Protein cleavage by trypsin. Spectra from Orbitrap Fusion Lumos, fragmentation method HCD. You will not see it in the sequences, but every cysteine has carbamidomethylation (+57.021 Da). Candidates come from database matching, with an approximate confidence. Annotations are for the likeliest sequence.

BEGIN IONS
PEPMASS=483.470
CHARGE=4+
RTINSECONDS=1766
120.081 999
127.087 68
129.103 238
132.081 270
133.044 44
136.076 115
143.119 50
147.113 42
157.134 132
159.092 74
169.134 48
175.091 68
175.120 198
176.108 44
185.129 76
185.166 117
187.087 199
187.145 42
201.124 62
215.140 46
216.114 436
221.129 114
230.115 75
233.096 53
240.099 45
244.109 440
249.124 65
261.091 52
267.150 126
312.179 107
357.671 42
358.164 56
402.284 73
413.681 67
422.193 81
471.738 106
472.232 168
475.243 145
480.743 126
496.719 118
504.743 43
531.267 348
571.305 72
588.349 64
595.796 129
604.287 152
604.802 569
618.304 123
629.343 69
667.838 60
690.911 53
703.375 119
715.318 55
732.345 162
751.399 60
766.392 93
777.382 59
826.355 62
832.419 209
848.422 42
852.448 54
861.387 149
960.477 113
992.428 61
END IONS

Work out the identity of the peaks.
175.120 → y1
312.179 → y2
475.243 → y3
604.287 → y4
732.345 → y5
861.387 → y6
992.428 → y7
496.719 → y7 2+
826.355 → b6
413.681 → b6 2+
715.318 → y5-NH3
357.671 → y5-H2O 2+
358.164 → y5-NH3 2+
422.193 → y6-H2O 2+
267.150 → a2
120.081 → imm F
133.044 → imm C(cam)
136.076 → imm Y

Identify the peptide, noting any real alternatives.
{"FFKENCLMEQEYHR": "near certain, 99%"}

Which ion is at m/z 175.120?
It is y1 at m/z 175.120: the last residue (R), charge 1+.